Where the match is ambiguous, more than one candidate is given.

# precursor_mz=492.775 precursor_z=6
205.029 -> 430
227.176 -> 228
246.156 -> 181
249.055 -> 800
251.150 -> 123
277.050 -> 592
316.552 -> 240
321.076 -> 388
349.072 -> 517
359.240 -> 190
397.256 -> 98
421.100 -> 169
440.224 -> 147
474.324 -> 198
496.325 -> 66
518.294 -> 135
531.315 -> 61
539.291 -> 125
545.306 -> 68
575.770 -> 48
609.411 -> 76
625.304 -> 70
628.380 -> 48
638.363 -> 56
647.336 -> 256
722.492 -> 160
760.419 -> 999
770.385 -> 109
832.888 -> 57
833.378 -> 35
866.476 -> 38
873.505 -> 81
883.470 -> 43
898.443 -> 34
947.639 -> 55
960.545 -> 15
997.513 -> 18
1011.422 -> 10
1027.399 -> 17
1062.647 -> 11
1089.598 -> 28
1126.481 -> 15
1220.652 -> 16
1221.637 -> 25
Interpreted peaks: 397.256 -> y3 | 496.325 -> y4 | 609.411 -> y5 | 722.492 -> y6 | 947.639 -> y8 | 474.324 -> y8++ | 316.552 -> y8+++ | 1089.598 -> b10-H2O | 545.306 -> b10-H2O++ | 1220.652 -> b11-H2O | 1221.637 -> b11-NH3
Call: QLVARPDVVEMHDVTAQDPKLLVHLK [60%]
Measured neutral mass: 2950.606 Da

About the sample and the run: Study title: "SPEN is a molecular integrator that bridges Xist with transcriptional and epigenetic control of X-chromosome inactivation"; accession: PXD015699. The origin of the sample is Mus musculus. Experimental condition: material: nuclear extract; extract: GFP-trap immunoprecipitate. Digest: trypsin. The peptide ions were fragmented by HCD; the mass spectrometer was Q Exactive HF-X.